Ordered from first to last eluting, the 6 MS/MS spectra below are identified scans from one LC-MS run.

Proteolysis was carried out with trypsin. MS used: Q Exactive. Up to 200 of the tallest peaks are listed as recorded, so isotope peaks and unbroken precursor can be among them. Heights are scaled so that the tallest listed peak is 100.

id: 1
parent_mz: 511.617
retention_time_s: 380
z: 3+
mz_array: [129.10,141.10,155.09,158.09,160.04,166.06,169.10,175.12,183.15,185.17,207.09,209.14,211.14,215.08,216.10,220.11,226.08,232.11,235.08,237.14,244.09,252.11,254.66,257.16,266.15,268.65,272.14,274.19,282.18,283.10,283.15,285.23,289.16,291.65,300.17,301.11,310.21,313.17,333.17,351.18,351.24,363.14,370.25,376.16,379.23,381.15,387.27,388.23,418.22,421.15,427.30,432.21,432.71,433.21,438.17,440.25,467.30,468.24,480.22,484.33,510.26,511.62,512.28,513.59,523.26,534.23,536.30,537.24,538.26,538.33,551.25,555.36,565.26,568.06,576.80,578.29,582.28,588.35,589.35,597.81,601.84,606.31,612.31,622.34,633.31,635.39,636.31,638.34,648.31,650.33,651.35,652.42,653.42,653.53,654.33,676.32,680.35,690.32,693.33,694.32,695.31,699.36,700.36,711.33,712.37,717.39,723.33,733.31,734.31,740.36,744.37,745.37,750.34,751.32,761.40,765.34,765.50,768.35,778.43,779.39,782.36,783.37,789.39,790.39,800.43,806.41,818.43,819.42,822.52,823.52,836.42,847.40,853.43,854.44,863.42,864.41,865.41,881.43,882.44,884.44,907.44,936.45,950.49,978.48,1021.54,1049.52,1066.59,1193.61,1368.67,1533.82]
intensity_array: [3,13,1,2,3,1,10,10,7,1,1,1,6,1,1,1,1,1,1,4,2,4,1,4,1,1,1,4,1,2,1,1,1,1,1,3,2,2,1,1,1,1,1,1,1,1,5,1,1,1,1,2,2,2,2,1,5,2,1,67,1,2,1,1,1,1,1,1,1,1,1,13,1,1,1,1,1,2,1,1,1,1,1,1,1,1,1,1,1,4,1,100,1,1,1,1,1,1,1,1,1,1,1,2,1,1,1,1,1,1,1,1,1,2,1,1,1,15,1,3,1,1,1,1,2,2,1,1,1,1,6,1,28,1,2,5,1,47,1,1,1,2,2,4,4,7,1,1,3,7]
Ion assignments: 175.12 = y1, 274.19 = y2, 387.27 = y3, 484.33 = y4, 555.36 = y5, 652.42 = y6, 765.50 = y7, 822.52 = y8, 601.84 = y11 2+, 232.11 = b2, 468.24 = b4, 582.28 = b5, 291.65 = b5 2+, 711.33 = b6, 768.35 = b7, 881.43 = b8, 978.48 = b9, 1049.52 = b10, 158.09 = y1-NH3, 257.16 = y2-NH3, 370.25 = y3-NH3, 467.30 = y4-NH3, 538.33 = y5-NH3, 635.39 = y6-NH3, 215.08 = b2-NH3, 313.17 = b3-H2O, 565.26 = b5-NH3, 750.34 = b7-H2O, 751.32 = b7-NH3, 376.16 = b7-NH3 2+, 863.42 = b8-H2O, 864.41 = b8-NH3, 432.21 = b8-H2O 2+, 432.71 = b8-NH3 2+, 440.25 = a4, 740.36 = a7, 853.43 = a8, 950.49 = a9, 511.62 = prec 3+, 141.10 = internal PA-CO, 169.10 = internal PA, 183.15 = internal LP-CO, 209.14 = internal VH-CO, 211.14 = internal LP, 216.10 = internal NE-CO, 226.08 = internal NE-H2O, 237.14 = internal VH, 244.09 = internal NE, 252.11 = internal HN, 266.15 = internal PAP, 282.18 = internal LPA, 283.10 = internal NEG-H2O, 301.11 = internal NEG, 310.21 = internal PIV, 351.18 = internal VHN, 363.14 = internal HNE-H2O, 379.23 = internal LPAP, 381.15 = internal HNE, 438.17 = internal HNEG, 480.22 = internal VHNE, 653.42 = y6 isotope, 823.52 = y8 isotope, 854.44 = a8 isotope, 865.41 = b8-NH3 isotope, 882.44 = b8 isotope
Interpretation: CKVHNEGLPAPIVR [0.99]
Molecular formula: C67H113N21O18S
Calculated mass: 1531.8293 Da
Observed mass: 1531.829 Da
Order taken from the database: C1-K2

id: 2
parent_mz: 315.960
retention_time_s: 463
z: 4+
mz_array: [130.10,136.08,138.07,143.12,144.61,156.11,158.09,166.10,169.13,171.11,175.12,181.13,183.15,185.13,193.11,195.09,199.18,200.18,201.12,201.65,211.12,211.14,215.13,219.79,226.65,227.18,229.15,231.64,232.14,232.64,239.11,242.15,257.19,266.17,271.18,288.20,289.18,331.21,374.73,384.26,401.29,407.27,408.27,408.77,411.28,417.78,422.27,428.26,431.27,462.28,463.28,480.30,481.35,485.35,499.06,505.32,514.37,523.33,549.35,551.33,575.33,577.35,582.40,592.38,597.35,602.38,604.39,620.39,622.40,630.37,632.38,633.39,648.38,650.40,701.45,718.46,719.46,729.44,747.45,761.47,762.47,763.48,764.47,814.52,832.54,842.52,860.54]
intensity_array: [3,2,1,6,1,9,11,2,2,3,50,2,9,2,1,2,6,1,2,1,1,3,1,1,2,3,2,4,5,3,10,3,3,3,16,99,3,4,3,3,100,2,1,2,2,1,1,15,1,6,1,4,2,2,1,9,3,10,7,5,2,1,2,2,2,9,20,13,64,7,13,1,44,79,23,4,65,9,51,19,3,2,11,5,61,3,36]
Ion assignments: 175.12 = y1, 288.20 = y2, 144.61 = y2 2+, 401.29 = y3, 514.37 = y4, 239.11 = b2, 480.30 = b4, 551.33 = b5, 650.40 = b6, 747.45 = b7, 860.54 = b8, 158.09 = y1-NH3, 271.18 = y2-NH3, 384.26 = y3-NH3, 462.28 = b4-H2O, 231.64 = b4-H2O 2+, 632.38 = b6-H2O, 729.44 = b7-H2O, 842.52 = b8-H2O, 211.12 = a2, 523.33 = a5, 622.40 = a6, 832.54 = a8, 143.12 = internal AV-CO, 171.11 = internal AV, 183.15 = internal PI-CO, 185.13 = internal LA, 199.18 = internal II-CO, 211.14 = internal PI, 227.18 = internal II, 200.18 = internal II-CO isotope, 463.28 = b4-H2O isotope, 633.39 = b6-H2O isotope
Interpretation: HTKLAVPIILR [0.99]
Molecular formula: C59H105N17O13
Calculated mass: 1259.8078 Da
Observed mass: 1259.811 Da
Order taken from the database: H1-T2, K3-L4

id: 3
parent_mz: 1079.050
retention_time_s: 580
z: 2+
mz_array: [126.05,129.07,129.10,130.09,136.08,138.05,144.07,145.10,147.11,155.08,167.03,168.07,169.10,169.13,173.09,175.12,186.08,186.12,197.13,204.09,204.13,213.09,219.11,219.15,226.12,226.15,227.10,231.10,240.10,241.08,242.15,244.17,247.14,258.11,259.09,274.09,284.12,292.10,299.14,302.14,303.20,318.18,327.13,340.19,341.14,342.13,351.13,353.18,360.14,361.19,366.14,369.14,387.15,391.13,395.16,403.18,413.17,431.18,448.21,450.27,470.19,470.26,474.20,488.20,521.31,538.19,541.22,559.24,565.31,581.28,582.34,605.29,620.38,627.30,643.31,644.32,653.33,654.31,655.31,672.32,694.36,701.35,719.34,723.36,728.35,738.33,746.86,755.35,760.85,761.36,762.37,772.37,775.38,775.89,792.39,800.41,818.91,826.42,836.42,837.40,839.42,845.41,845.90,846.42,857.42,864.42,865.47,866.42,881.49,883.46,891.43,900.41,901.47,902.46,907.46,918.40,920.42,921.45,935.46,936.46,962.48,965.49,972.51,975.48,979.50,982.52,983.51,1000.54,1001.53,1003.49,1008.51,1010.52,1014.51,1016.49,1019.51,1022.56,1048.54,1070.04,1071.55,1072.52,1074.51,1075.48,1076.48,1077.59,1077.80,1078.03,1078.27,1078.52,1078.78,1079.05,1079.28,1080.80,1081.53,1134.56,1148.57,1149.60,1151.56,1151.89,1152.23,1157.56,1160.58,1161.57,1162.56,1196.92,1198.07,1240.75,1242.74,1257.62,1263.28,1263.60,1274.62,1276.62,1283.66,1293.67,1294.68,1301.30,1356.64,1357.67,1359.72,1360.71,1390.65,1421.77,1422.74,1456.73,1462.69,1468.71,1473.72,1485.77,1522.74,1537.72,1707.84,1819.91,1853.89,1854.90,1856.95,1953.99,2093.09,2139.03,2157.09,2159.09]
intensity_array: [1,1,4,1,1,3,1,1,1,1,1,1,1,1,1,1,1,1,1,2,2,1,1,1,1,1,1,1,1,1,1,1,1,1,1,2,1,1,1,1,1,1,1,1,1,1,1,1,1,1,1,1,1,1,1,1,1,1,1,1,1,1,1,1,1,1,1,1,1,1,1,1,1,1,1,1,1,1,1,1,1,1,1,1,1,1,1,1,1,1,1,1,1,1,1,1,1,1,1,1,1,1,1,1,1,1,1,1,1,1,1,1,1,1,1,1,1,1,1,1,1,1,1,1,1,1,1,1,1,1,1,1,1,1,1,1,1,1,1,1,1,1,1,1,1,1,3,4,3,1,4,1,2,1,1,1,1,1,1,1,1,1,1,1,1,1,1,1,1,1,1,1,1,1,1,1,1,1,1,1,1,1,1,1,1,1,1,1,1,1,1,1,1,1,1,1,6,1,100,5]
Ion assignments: 147.11 = y1, 204.13 = y2, 303.20 = y3, 450.27 = y4, 521.31 = y5, 620.38 = y6, 881.49 = y8, 1157.56 = y10, 1357.67 = y12, 1485.77 = y13, 173.09 = b2, 302.14 = b3, 431.18 = b4, 559.24 = b5, 672.32 = b6, 800.41 = b7, 901.47 = b8, 1390.65 = b12, 1537.72 = b13, 818.91 = b14 2+, 1707.84 = b15, 1854.90 = b16, 129.10 = y1-H2O, 130.09 = y1-NH3, 186.12 = y2-H2O, 1421.77 = y13-CH4SO, 155.08 = b2-H2O, 284.12 = b3-H2O, 413.17 = b4-H2O, 541.22 = b5-H2O, 654.31 = b6-H2O, 883.46 = b8-H2O, 982.52 = b9-H2O, 983.51 = b9-NH3, 1473.72 = b13-CH4SO, 760.85 = b13-NH3 2+, 845.41 = b15-H2O 2+, 845.90 = b15-NH3 2+, 145.10 = a2, 403.18 = a4, 1070.04 = prec-H2O 2+, 1079.05 = prec 2+, 2157.09 = prec, 655.31 = b6-H2O isotope
Interpretation: ATEEQLKTVM[+15.9949]ENFVAFVGK [0.90]
Molecular formula: C96H153N23O31S
Calculated mass: 2156.0824 Da
Observed mass: 2156.085 Da
Order taken from the database: A1-T2, M10-E11

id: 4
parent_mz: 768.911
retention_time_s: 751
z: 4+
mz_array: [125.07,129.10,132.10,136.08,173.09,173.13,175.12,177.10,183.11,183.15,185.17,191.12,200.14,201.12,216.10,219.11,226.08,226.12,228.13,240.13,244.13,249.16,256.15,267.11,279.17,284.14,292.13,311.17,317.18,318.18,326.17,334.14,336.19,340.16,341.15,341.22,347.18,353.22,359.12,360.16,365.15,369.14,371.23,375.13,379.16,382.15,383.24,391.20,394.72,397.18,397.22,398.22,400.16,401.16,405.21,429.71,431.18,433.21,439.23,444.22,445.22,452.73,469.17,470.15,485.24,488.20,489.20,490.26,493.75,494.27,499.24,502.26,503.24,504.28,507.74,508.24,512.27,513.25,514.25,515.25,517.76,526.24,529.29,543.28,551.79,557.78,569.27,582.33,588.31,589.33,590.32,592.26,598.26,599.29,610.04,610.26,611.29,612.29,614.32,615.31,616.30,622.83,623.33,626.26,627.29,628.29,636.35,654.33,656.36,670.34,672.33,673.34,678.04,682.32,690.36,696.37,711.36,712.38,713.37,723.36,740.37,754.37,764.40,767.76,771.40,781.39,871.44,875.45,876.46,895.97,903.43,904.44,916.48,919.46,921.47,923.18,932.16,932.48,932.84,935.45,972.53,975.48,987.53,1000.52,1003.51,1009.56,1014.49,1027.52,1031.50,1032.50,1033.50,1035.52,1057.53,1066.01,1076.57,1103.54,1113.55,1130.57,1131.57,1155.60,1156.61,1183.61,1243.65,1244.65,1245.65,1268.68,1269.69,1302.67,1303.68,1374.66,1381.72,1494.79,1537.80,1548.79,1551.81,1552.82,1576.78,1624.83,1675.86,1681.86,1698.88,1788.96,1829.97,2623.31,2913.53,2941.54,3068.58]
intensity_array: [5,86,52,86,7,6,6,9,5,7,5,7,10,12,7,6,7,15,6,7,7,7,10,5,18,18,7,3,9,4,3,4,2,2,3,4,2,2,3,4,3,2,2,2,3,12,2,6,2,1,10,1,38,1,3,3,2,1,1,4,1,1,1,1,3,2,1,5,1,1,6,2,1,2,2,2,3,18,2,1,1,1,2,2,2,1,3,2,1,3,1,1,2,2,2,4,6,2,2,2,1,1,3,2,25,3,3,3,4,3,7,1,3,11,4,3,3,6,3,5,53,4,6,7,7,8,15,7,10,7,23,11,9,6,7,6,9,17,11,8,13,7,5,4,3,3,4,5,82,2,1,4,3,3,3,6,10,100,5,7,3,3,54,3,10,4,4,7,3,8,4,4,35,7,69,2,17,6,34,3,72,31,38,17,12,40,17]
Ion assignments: 132.10 = y1, 279.17 = y2, 336.19 = y3, 935.45 = y8, 1829.97 = y15, 400.16 = b3, 513.25 = b4, 627.29 = b5, 740.37 = b6, 1031.50 = b8, 1130.57 = b9, 1243.65 = b10, 875.45 = b21 3+, 932.16 = b23 3+, 2941.54 = b24, 318.18 = y3-H2O, 382.15 = b3-H2O, 610.26 = b5-NH3, 723.36 = b6-NH3, 507.74 = b8-NH3 2+, 599.29 = a5, 712.38 = a6, 1003.51 = a8, 2913.53 = a24, 200.14 = internal IN-CO, 228.13 = internal IN, 256.15 = internal PW-CO, 284.14 = internal PW, 292.13 = internal YQ, 341.22 = internal INL, 353.22 = internal LKE-H2O, 359.12 = internal NED, 371.23 = internal LKE, 391.20 = internal NLY, 397.22 = internal LPW, 405.21 = internal LYQ, 433.21 = internal DLGF, 504.28 = internal INLY, 136.08 = imm. Y, 398.22 = internal LPW isotope, 401.16 = b3 isotope, 514.25 = b4 isotope, 515.25 = b4 2nd isotope, 628.29 = b5 isotope, 1032.50 = b8 isotope, 1033.50 = b8 2nd isotope, 1131.57 = b9 isotope, 1244.65 = b10 isotope
Interpretation: DFHINLYQVLPWLKEKLQNEDLGFL [0.99]
Molecular formula: C146H218N34O39
Calculated mass: 3071.6120 Da
Observed mass: 3071.615 Da
Order taken from the database: D1-H3, Y7-Q8, P11-L17, Q18-D21

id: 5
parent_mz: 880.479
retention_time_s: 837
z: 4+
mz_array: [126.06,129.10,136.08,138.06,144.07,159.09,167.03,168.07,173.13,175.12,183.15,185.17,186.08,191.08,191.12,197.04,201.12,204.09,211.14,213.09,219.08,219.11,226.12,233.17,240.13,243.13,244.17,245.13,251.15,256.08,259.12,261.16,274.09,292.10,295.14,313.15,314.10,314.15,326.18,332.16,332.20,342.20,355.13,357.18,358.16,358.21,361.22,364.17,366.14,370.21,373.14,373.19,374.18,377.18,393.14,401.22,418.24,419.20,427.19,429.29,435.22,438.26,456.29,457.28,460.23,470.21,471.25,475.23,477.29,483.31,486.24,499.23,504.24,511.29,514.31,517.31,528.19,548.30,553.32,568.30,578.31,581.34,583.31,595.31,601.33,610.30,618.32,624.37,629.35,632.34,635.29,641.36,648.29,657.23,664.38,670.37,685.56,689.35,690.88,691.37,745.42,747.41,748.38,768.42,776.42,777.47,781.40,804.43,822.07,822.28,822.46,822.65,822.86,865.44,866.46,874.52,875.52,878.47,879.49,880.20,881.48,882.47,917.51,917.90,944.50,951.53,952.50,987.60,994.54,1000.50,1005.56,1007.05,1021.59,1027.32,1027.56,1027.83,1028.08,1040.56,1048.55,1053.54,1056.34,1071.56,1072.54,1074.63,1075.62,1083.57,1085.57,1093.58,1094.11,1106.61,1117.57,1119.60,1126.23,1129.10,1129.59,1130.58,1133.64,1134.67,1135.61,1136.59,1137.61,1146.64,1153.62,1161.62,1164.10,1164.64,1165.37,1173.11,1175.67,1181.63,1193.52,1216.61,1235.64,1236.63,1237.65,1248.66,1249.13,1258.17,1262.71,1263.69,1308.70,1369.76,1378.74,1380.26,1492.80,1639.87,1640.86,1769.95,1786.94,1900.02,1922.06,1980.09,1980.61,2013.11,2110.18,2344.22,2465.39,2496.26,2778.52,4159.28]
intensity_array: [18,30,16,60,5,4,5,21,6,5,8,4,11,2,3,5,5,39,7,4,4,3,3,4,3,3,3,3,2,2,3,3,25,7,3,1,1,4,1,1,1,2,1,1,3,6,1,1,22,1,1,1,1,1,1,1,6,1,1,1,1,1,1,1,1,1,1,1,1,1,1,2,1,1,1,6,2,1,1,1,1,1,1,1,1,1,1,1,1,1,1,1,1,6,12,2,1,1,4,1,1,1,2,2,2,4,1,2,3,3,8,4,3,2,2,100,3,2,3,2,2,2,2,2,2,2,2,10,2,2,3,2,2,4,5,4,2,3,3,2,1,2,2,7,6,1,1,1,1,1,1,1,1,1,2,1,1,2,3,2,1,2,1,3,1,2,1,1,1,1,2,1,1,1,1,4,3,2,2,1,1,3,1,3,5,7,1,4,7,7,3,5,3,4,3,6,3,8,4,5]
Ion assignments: 175.12 = y1, 361.22 = y3, 418.24 = y4, 517.31 = y5, 664.38 = y6, 777.47 = y7, 874.52 = y8, 987.60 = y9, 1074.63 = y10, 1175.67 = y11, 1262.71 = y12, 219.08 = b2, 332.16 = b3, 419.20 = b4, 1135.61 = b10, 568.30 = b10 2+, 1492.80 = b13, 1639.87 = b14, 1786.94 = b15, 1900.02 = b16, 2013.11 = b17, 1007.05 = b17 2+, 1129.10 = b19 2+, 2344.22 = b20, 401.22 = y4-NH3, 314.15 = b3-H2O, 635.29 = b6-H2O, 1164.10 = b20-NH3 2+, 191.08 = a2, 358.16 = internal LED, 358.21 = internal PFL, 457.28 = internal PLFV, 483.31 = internal IVNR, 601.33 = internal PLFVGS, 875.52 = y8 isotope
Interpretation: MSLSSFIVNRPFLFFILEDSTSLPLFVGSVR [0.99]
Molecular formula: C166H256N38O44S
Calculated mass: 3517.8683 Da
Observed mass: 3517.887 Da
Order taken from the database: M1-S2, S5-R10, P11-L13, E18-D19, S29-V30

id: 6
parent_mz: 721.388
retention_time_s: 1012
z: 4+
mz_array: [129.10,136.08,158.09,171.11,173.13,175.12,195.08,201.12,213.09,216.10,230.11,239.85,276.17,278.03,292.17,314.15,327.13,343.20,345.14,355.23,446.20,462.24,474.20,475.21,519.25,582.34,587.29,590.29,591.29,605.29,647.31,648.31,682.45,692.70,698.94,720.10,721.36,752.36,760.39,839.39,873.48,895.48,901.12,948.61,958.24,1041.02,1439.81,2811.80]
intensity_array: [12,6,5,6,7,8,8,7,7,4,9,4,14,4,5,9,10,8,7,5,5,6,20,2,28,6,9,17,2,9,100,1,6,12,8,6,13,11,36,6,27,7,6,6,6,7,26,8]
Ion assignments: 175.12 = y1, 276.17 = y2, 462.24 = y4, 519.25 = y5, 590.29 = y6, 647.31 = y7, 760.39 = y8, 873.48 = y9, 345.14 = b3, 605.29 = b5, 752.36 = b6, 839.39 = b7, 158.09 = y1-NH3, 213.09 = b2-H2O, 327.13 = b3-H2O, 474.20 = b4-H2O, 587.29 = b5-H2O, 171.11 = internal LG, 173.13 = internal SI-CO, 201.12 = internal SI, 216.10 = internal TN, 230.11 = internal TQ, 343.20 = internal LTQ, 591.29 = y6 isotope, 648.31 = y7 isotope
Interpretation: ETNFIFSPFSIASLLTQILLGAGGETR [0.90]
Molecular formula: C132H208N32O40
Calculated mass: 2881.5226 Da
Observed mass: 2881.523 Da
Order taken from the database: E1-N3, F4-I5, P8-I18, G24-E25